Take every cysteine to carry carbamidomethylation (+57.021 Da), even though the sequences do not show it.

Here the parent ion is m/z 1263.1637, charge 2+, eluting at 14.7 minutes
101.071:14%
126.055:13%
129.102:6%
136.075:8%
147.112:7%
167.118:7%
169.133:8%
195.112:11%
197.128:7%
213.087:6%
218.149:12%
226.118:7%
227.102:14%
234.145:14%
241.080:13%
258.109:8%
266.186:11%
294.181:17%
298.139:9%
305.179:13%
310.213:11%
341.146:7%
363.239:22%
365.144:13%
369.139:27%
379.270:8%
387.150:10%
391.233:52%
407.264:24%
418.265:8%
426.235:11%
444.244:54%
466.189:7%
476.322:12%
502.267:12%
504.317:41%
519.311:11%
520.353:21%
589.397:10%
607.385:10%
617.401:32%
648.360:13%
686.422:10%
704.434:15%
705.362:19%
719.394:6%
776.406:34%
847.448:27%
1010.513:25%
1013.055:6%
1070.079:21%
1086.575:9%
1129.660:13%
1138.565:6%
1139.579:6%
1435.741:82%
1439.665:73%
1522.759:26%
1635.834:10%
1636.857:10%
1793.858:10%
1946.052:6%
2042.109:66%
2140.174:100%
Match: EEQPPPVLLSPSLQYAGAETLASK
Reliability: secure, 99%
Modifications: none; Calculated mass: 2524.3061 Da; Precursor error: +2.7 ppm; Matched intensity: 55%; Order not shown by the fragments: E1-Q3, P5-L8, P11-L13
What each peak is:
101.071:14% "immonium Q"
126.055:13% "none"
129.102:6% "y1-H2O"
136.075:8% "immonium Y"
147.112:7% "y1"
167.118:7% "none"
169.133:8% "none"
195.112:11% "none"
197.128:7% "none"
213.087:6% "none"
218.149:12% "none"
226.118:7% "none"
227.102:14% "none"
234.145:14% "y2"
241.080:13% "b2-H2O"
258.109:8% "int(GAE)"
266.186:11% "none"
294.181:17% "int(PPV)"
298.139:9% "none"
305.179:13% "y3"
310.213:11% "int(PVL)"
341.146:7% "none"
363.239:22% "none"
365.144:13% "none"
369.139:27% "b3-H2O"
379.270:8% "none"
387.150:10% "b3"
391.233:52% "int(PPPV)"
407.264:24% "int(PPVL)"
418.265:8% "y4"
426.235:11% "int(PSLQ)"
444.244:54% "none"
466.189:7% "b4-H2O"
476.322:12% "none"
502.267:12% "none"
504.317:41% "int(PPPVL)"
519.311:11% "y5"
520.353:21% "none"
589.397:10% "none"
607.385:10% "none"
617.401:32% "int(PPPVLL)"
648.360:13% "y6"
686.422:10% "none"
704.434:15% "none"
705.362:19% "none"
719.394:6% "y7"
776.406:34% "y8"
847.448:27% "y9"
1010.513:25% "y10"
1013.055:6% "y20-NH3 2+"
1070.079:21% "y21 2+"
1086.575:9% "none"
1129.660:13% "none"
1138.565:6% "y11"
1139.579:6% "none"
1435.741:82% "y14"
1439.665:73% "none"
1522.759:26% "y15"
1635.834:10% "y16"
1636.857:10% "none"
1793.858:10% "none"
1946.052:6% "none"
2042.109:66% "y20"
2140.174:100% "none"

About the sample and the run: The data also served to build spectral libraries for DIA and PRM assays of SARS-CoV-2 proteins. Protease for the digest: trypsin. The measurements were made on Orbitrap Fusion Lumos.